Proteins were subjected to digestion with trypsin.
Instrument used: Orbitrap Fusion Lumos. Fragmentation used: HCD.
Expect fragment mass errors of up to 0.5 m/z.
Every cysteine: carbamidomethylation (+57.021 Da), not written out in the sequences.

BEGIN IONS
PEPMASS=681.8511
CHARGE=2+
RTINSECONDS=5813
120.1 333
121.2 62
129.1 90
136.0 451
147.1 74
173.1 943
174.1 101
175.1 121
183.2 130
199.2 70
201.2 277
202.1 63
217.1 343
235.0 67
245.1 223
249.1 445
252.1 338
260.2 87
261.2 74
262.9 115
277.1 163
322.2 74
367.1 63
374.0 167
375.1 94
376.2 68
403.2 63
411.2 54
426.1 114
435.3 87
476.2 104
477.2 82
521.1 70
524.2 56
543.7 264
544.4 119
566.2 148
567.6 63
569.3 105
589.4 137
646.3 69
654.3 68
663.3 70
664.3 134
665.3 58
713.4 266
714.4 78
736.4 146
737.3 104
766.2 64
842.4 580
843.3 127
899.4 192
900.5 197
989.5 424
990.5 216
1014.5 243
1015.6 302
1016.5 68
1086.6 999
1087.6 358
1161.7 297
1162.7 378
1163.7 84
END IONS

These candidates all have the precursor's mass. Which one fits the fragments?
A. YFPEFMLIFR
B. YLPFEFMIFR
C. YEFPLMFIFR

The answer is B. Number of matched b and y ions: 3 for A, 12 for B and 4 for C.

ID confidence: 99%
Ions assigned: y1 (175.1) | y2 (322.2) | y3 (435.3) | y4 (566.2) | y5 (713.4) | y6 (842.4) | y7 (989.5) | y8 (1086.6) | y8^2+ (543.7) | b2 (277.1) | b4 (521.1) | b2-NH3 (260.2) | a2 (249.1) | immonium F (120.1) | y5 M+1 (714.4) | y6 M+1 (843.3) | y7 M+1 (990.5) | y8 M+1 (1087.6)